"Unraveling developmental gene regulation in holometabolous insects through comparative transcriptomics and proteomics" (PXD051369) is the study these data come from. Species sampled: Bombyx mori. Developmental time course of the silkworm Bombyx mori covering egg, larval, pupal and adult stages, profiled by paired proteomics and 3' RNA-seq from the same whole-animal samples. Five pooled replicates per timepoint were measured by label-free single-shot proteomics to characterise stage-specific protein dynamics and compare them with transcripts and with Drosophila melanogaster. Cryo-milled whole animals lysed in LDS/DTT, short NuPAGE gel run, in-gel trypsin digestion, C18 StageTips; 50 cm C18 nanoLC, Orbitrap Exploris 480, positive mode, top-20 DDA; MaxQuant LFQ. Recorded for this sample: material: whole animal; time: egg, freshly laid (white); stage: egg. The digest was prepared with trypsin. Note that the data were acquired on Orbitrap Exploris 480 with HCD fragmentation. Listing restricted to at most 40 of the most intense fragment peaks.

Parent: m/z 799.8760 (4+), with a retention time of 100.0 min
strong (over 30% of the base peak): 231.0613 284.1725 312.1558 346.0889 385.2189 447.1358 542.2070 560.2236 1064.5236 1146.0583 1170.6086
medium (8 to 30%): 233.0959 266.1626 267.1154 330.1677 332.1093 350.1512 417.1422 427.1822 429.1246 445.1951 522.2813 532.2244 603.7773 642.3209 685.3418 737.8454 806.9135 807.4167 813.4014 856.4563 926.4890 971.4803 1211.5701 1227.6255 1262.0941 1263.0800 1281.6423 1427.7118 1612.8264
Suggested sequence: ITDDDLTMYWDDVK(+58.01)EQPFLQYHTHK
Conf.: 70%
Next best: nothing close
Measured neutral mass: 3195.475 Da
Marked peaks:
346.0889,int DDD
1170.6086,y9
447.1358,int TDDD
560.2236,b5
231.0613,int DD
542.2070,b5-H2O
284.1725,y2
385.2189,y3
312.1558,b3-H2O
332.1093,int TDD
685.3418,y5
233.0959,int TM
1427.7118,y11
330.1677,b3
926.4890,y7
522.2813,y4
813.4014,y6
445.1951,b4
807.4167,y12++
417.1422,int WDD
532.2244,a5
1281.6423,y10-NH3
427.1822,b4-H2O
350.1512,int YW
266.1626,y2-H2O